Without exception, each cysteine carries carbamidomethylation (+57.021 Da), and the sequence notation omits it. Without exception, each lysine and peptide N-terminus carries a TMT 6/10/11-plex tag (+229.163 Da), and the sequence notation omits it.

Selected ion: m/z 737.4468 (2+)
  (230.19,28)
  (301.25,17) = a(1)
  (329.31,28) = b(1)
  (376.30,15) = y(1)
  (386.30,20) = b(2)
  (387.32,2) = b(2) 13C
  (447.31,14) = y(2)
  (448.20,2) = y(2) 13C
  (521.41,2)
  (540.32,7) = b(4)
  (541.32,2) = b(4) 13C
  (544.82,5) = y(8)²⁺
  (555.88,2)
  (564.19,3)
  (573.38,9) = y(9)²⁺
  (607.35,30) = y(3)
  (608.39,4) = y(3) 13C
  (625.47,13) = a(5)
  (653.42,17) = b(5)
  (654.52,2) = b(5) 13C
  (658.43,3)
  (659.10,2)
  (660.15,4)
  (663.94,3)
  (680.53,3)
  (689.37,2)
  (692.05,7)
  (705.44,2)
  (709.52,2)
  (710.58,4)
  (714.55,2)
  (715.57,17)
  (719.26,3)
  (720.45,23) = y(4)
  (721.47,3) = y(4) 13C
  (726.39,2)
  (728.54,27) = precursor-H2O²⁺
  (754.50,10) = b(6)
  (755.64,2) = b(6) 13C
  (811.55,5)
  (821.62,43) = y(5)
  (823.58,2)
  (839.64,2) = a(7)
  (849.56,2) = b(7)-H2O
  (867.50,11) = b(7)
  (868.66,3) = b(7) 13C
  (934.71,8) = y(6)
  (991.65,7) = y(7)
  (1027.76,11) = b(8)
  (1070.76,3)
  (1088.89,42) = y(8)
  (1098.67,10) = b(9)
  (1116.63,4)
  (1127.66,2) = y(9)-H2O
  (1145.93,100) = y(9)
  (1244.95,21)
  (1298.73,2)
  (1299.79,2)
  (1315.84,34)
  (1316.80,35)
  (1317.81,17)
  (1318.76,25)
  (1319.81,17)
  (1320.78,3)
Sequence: VGPGLTLCAK, high
Modified residues: only the fixed ones
Monoisotopic mass: 1472.8791 Da
Backbone bonds with an ion: 9 of 9
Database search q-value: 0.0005
Protein match: Napsin-A (NAPSA, O96009)
Organism: Homo sapiens

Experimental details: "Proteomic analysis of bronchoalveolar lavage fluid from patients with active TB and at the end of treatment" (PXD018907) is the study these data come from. The specimen is from Homo sapiens. Experimental condition: material: bronchoalveolar lavage fluid supernatant; mixed groups: active TB pretreatment and end of treatment in one TMT set; extract: albumin and IgG depleted, C18 StageTip fractionated peptides; fraction: fraction 9. Enzymatic digestion was performed using trypsin. Recorded with CID fragmentation (instrument: Orbitrap Fusion Lumos). Expect fragment mass errors of up to 0.5 m/z.